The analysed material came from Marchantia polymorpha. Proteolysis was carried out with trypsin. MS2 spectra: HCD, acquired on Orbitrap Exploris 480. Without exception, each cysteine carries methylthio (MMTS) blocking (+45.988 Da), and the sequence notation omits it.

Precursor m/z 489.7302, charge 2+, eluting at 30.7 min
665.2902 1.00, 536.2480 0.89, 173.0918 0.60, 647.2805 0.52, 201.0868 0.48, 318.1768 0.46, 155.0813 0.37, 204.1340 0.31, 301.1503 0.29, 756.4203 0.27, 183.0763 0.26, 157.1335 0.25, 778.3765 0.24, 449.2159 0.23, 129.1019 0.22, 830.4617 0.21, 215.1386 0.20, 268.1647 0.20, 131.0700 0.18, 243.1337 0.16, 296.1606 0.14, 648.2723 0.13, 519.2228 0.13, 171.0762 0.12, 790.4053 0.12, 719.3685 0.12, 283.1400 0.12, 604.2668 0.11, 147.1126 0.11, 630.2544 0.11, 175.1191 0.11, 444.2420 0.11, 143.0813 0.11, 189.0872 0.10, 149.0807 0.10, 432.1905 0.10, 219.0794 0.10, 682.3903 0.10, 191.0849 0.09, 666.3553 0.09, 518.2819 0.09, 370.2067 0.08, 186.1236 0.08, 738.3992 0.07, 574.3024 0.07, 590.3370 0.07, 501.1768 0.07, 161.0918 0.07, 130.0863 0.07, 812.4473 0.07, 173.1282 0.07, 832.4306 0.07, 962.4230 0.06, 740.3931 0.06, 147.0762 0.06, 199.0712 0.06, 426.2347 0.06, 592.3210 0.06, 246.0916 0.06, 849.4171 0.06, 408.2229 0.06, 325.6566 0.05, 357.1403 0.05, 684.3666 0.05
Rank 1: EAIESMNGK, 99%
Molecular formula: C39H67N11O16S
Precursor error: -3.0 ppm
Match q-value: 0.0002
Annotation: 129.1019 y(1)-H2O, 130.0863 y(1)-NH3, 147.1126 y(1), 173.0918 a(2), 183.0763 b(2)-H2O, 186.1236 y(2)-H2O, 191.0849 int(SM-CO), 201.0868 b(2), 204.1340 y(2), 215.1386 int(IE-CO), 219.0794 int(SM), 243.1337 int(IE), 246.0916 int(MN), 296.1606 b(3)-H2O, 301.1503 y(3)-NH3, 318.1768 y(3), 432.1905 y(4)-NH3, 449.2159 y(4), 519.2228 y(5)-NH3, 536.2480 y(5), 647.2805 y(6)-H2O, 665.2902 y(6), 778.3765 y(7), 849.4171 y(8)